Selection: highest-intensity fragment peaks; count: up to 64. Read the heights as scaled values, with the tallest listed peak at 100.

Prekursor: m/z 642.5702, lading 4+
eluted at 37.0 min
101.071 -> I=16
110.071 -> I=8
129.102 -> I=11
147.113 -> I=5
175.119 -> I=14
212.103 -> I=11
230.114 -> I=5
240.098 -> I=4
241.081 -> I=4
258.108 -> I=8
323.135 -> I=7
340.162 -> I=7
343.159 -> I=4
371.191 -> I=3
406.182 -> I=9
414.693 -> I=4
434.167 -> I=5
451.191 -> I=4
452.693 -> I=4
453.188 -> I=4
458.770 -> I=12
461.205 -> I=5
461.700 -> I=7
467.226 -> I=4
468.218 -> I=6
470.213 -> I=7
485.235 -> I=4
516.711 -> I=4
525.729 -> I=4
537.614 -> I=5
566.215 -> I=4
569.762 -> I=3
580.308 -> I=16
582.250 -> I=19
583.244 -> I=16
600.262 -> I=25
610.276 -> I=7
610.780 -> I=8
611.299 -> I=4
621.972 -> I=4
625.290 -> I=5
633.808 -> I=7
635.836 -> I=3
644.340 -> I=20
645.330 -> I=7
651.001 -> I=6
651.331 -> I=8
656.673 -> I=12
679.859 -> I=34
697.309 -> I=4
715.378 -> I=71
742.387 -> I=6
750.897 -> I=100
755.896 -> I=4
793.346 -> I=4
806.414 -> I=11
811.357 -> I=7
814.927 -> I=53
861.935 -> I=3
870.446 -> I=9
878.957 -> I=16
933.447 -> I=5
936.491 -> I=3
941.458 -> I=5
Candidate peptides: {"QELNDPNQQAAAQQDTREQVKR": 0.99}
Theoretical neutral mass: 2566.2484 Da
Precursor mass error: +1.3 ppm
Bond coverage: 14 of 21
Peak assignments: 101.071 a(1), 175.119 y(1), 212.103 internal PN, 230.114 a(2), 240.098 b(2)-H2O, 241.081 b(2)-NH3, 258.108 b(2), 340.162 internal PNQ, 343.159 internal LND, 371.191 b(3), 458.770 y(7)^2+, 467.226 b(4)-H2O, 468.218 internal PNQQ, 485.235 b(4), 580.308 y(9)^2+, 582.250 b(5)-H2O, 600.262 b(5), 644.340 y(10)^2+, 656.673 y(17)^3+, 679.859 y(11)^2+, 697.309 b(6), 715.378 y(12)^2+, 742.387 y(13)-NH3^2+, 750.897 y(13)^2+, 793.346 b(7)-H2O, 806.414 y(14)-NH3^2+, 811.357 b(7), 814.927 y(14)^2+, 870.446 y(15)-NH3^2+, 878.957 y(15)^2+

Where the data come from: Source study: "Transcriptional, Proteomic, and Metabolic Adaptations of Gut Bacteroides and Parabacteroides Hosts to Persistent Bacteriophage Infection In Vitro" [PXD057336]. Digestion of the proteins employed trypsin. Fragmentation: HCD; instrument: Orbitrap Exploris 480.